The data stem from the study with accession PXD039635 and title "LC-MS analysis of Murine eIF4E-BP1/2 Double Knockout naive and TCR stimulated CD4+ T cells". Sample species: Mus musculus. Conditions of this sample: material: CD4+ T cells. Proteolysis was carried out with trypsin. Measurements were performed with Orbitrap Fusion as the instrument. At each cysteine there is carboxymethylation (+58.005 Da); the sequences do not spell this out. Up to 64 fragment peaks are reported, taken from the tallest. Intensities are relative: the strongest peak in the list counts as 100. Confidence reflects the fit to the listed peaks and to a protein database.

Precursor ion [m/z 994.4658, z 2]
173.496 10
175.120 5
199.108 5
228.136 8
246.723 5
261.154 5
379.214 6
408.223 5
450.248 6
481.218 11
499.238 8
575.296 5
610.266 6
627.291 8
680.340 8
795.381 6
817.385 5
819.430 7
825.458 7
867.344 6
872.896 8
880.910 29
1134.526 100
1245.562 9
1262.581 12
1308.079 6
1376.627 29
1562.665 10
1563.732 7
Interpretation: LNPTWNQPNQDTEAGFR
Reliability: high
Next best: none
PTMs: none; Monoisotopic mass: 1986.9184 Da; Precursor error: -0.7 ppm; Matched intensity: 68%; Bonds covered: 8 of 16; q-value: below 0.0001; Protein: MYG1 exonuclease (Myg1, Q9JK81); Measured neutral mass: 1986.917 Da
Interpreted peaks:
173.496 10 unknown
175.120 5 y1
199.108 5 int PT
228.136 8 b2
246.723 5 unknown
261.154 5 unknown
379.214 6 y3
408.223 5 b4-H2O
450.248 6 y4
481.218 11 unknown
499.238 8 unknown
575.296 5 unknown
610.266 6 unknown
627.291 8 int PTWNQ
680.340 8 y6
795.381 6 unknown
817.385 5 unknown
819.430 7 unknown
825.458 7 unknown
867.344 6 unknown
872.896 8 unknown
880.910 29 y15++
1134.526 100 y10
1245.562 9 y11-NH3
1262.581 12 y11
1308.079 6 unknown
1376.627 29 y12
1562.665 10 unknown
1563.732 7 unknown